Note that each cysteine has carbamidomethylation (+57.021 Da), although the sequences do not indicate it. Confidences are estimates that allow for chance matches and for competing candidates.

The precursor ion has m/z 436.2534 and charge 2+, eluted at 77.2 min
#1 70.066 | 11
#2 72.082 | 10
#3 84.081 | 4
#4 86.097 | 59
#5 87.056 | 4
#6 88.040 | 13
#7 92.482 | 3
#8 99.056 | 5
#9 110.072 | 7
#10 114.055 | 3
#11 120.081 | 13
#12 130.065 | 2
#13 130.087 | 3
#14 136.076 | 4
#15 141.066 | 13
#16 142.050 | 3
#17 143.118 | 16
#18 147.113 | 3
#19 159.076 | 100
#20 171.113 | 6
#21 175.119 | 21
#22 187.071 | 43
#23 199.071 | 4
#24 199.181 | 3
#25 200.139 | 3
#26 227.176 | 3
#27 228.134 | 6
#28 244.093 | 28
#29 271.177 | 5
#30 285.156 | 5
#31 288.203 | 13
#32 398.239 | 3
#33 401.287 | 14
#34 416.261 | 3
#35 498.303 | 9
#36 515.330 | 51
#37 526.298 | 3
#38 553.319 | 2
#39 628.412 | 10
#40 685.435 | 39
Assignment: DAGLNLLR
P(correct): 0.99
PTMs: none
Formula: C37H66N12O12
Calculated mass: 870.4923 Da
Precursor mass error: -0.1 ppm
Assignments:
86.097 → Imm-L/I
87.056 → Imm-N
88.040 → a1+
143.118 → internal-GL-CO
159.076 → a2+
171.113 → internal-GL
175.119 → y1+
187.071 → b2+
199.181 → internal-LL-CO
200.139 → internal-LN-CO
227.176 → internal-LL
228.134 → internal-LN
244.093 → b3+
271.177 → y2-NH3+
285.156 → internal-GLN
288.203 → y2+
398.239 → internal-GLNL
401.287 → y3+
498.303 → y4-NH3+
515.330 → y4+
628.412 → y5+
685.435 → y6+

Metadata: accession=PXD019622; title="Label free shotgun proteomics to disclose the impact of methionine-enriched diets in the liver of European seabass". Sample species: Dicentrarchus labrax. Sample details: material: liver; time: 85 days of feeding. Protease used: trypsin. Acquisition was done on Q Exactive.